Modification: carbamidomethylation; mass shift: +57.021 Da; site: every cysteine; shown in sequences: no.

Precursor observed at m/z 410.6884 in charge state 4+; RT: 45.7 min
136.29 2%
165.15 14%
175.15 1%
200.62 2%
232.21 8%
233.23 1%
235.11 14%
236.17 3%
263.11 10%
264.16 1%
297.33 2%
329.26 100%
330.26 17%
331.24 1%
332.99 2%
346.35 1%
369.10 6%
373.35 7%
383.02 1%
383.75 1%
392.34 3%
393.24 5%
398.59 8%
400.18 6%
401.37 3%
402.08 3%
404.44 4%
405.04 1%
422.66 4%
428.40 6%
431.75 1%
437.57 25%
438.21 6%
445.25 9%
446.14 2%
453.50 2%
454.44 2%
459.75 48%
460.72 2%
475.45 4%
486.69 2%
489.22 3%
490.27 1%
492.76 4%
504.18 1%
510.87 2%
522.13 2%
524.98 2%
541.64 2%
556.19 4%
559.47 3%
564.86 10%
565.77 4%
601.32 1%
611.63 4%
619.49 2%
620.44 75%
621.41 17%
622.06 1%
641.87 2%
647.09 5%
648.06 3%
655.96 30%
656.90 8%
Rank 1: NNTAASPMSTATSSSGR
Probability correct: 98%
Modified residues: none
Calculated monoisotopic mass: 1638.7268 Da
Precursor error: -1.4 ppm
Cleavages seen: 6 of 16
Source protein: Transcription initiation protein SPT3 homolog (SUPT3H, O75486)
Position in protein: 2-18
Measured neutral mass: 1638.724 Da
Residues the ladder does not order: N1-T3, A5-S6, M8-S9, T10-S15, G16-R17
Identified fragments:
232.21 y2
437.57 b9(2+)
492.76 y10(2+)
559.47 b6
620.44 y13(2+)
655.96 y14(2+)

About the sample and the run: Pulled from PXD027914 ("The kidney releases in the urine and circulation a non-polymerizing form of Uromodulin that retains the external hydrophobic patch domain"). Origin (species): Homo sapiens. Experimental condition: method: Orbitrap Fusion Lumos, trypsin digest, CID. Digest: trypsin. MS2 fragmentation method: CID. Fragments were measured at unit resolution, so match them within 0.5 m/z.